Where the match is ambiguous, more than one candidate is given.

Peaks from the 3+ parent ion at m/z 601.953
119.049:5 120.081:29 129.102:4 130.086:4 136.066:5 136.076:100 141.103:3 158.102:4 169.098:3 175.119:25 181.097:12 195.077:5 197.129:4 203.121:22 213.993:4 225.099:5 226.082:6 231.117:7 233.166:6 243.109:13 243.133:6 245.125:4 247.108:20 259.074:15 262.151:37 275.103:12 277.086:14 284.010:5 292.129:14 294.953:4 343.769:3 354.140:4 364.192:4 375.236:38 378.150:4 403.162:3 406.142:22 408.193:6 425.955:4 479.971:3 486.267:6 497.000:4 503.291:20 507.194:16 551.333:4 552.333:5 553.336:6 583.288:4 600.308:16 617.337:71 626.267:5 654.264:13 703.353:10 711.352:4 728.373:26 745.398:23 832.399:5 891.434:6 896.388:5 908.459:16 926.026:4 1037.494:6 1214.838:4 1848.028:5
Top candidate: MVEM(ox)FLEYQNQISR [0.80] / M(ox)VEMFLEYQNQISR [0.15]
Protein match: Kinetochore protein Spc25 (SPC25, Q9HBM1)
Precursor neutral mass: 1802.837 Da
Identified fragments (top candidate):
mz,ion
175.12,y1+
262.15,y2+
375.24,y3+
503.29,y4+
617.34,y5+
745.40,y6+
908.46,y7+
1037.49,y8+
231.12,b2+
507.19,b4+
654.26,b5+
896.39,b7+
245.13,y2-NH3+
486.27,y4-NH3+
600.31,y5-NH3+
728.37,y6-NH3+
364.19,y6-H2O++
891.43,y7-NH3+
703.35,b6-CH4SO+
203.12,a2+
626.27,a5+
243.11,QN internal
243.13,LE internal
259.07,EM(ox)-H2O internal
277.09,EM(ox) internal
292.13,YQ internal
408.19,M(ox)FL internal
120.08,immonium F
136.08,immonium Y

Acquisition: The sample under study is from Homo sapiens. Proteins were subjected to digestion with trypsin. Fragmentation by HCD.